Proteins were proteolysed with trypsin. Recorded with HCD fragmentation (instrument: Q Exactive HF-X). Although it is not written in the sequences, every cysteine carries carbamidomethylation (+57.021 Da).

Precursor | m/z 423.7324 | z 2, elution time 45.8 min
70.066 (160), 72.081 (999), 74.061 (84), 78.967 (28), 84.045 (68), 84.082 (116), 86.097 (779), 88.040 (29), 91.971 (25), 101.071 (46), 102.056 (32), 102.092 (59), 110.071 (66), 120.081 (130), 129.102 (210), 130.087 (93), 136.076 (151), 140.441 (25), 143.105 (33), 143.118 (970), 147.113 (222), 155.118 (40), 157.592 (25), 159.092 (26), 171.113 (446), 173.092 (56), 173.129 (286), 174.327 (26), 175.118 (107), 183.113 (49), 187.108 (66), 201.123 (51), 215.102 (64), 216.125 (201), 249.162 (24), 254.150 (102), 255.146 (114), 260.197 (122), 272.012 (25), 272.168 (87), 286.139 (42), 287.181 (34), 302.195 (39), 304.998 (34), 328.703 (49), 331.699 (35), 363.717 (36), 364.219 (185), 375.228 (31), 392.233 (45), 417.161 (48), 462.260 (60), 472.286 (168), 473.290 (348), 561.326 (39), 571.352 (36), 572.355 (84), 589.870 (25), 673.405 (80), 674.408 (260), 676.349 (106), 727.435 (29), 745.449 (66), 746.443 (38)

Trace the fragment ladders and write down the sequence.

The precursor ion at m/z 423.7324 carries charge 2+, so its neutral mass is 845.450 Da.

We read the y series from the C-terminus, starting from water plus a proton (19.018):
y1 147.113: +128.095 = K
y2 260.197: +113.084 = L/I
y3 375.228: +115.031 = D
y4 462.260: +87.032 = S
y5 561.326: +99.066 = V
y6 676.349: +115.023 = D
Remainder from the last y ion to MH+: 170.11 = a mass that would fit A + V, or G + L/I

b ions, from the N-terminus, starting at a proton (1.007):
b2 171.113: +170.106 = a mass that would fit A + V, or G + L/I
b3 286.139: +115.026 = D

So far the sequence reads <gap 170.106>DVSDLK, with masses in place of the unread parts. L is written for L/I.

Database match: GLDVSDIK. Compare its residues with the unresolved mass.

GL accounts for the 170.106 gap (calc. 170.106).
Whole peptide: calculated 845.449 Da, measured 845.450.

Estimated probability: 0.99
Explained peaks:
immonium V: 72.081
immonium K-NH3: 84.082
immonium L/I: 86.097
immonium D: 88.040
y1-H2O: 129.102
y1-NH3: 130.087
a2: 143.118
y1: 147.113
b2: 171.113
internal VS: 187.108
internal DV: 215.102
y2: 260.197
b3: 286.139
y3: 375.228
internal DVSD: 417.161
y4: 462.260
y5: 561.326
y6: 676.349